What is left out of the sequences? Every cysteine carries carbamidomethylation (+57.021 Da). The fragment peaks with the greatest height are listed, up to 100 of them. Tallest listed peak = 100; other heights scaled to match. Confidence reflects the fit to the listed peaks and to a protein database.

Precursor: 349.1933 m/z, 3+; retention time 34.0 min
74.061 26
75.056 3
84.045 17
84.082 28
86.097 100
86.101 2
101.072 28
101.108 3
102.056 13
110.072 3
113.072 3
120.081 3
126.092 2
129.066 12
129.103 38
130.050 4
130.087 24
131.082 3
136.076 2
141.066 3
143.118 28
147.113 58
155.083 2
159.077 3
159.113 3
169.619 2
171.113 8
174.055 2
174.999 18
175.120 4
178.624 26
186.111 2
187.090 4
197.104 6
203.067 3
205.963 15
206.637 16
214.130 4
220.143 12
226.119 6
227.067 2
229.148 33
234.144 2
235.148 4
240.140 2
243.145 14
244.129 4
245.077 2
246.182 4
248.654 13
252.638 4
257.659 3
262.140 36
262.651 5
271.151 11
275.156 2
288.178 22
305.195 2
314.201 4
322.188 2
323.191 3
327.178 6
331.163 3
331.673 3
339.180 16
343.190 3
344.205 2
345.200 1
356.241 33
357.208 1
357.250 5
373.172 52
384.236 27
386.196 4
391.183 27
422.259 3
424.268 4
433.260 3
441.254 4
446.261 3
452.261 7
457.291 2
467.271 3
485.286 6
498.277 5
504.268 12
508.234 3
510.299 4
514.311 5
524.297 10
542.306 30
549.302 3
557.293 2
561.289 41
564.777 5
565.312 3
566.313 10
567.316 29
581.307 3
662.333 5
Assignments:
| m/z | ion |
|---|---|
| 74.061 | y1++ |
| 84.045 | imm. E-H2O |
| 84.082 | imm. K-NH3 |
| 86.097 | imm. L/I |
| 101.108 | imm. K |
| 102.056 | imm. E |
| 129.103 | y1-H2O |
| 130.087 | y1-NH3 |
| 131.082 | int TG-CO |
| 141.066 | int TG-H2O |
| 143.118 | int GI-CO |
| 147.113 | y1 |
| 159.077 | int TG |
| 171.113 | int GI |
| 187.090 | y3-H2O++ |
| 197.104 | b2-NH3 |
| 214.130 | b2 |
| 227.067 | int ED-H2O |
| 234.144 | b5-H2O++ |
| 243.145 | b5++ |
| 244.129 | y2-H2O |
| 245.077 | int ED |
| 252.638 | y4++ |
| 262.140 | y2 |
| 262.651 | b6-H2O++ |
| 271.151 | b3 |
| 331.673 | y6++ |
| 343.190 | parent-H2O+++ |
| 356.241 | a4 |
| 373.172 | y3-H2O |
| 384.236 | b4 |
| 391.183 | y3 |
| 457.291 | a5 |
| 467.271 | b5-H2O |
| 485.286 | b5 |
| 504.268 | y4 |
| 514.311 | a6 |
| 524.297 | b6-H2O |
| 542.306 | b6 |
| 561.289 | y5 |
| 662.333 | y6 |
Interpretation: GRGITGIEDK - near certain
Mods: none | Precursor mass error: +1.6 ppm | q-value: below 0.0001 | Taxon: Mus musculus

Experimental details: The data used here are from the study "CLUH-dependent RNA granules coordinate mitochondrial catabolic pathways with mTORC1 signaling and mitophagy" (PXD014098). Material from Mus musculus was analysed. Sample details: material: primary hepatocytes; genotype: liver-specific Cluh knockout. The protease used was trypsin. Fragmentation: HCD; instrument: Q Exactive.